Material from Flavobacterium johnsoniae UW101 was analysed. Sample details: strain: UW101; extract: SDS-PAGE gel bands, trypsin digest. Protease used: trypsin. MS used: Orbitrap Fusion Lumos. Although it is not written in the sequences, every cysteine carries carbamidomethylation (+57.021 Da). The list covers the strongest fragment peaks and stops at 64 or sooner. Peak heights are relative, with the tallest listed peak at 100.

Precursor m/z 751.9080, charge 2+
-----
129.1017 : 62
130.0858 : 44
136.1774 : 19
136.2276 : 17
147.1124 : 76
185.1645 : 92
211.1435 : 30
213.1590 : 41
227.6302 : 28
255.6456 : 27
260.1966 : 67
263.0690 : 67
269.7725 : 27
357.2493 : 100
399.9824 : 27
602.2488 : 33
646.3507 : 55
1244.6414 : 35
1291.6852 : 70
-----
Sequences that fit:
1. M(ox)DSALEEKLLPLK (prob. 90%)
Mods: oxidation on M1; Elemental formula: C66H115N15O22S; Calculated mass: 1501.8062 Da; Precursor error: -3.1 ppm; Share of listed intensity explained: 45%; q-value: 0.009; Source protein: Acyl-CoA synthetase (AMP-forming)/AMP-acid ligase II-like protein (Fjoh_4782, A5FAI7); Position in protein: 169-181; Neutral mass: 1501.801 Da
Peak annotations: 357.2493 y3; 147.1124 y1; 260.1966 y2; 263.0690 b2; 129.1017 y1-H2O; 130.0858 y1-NH3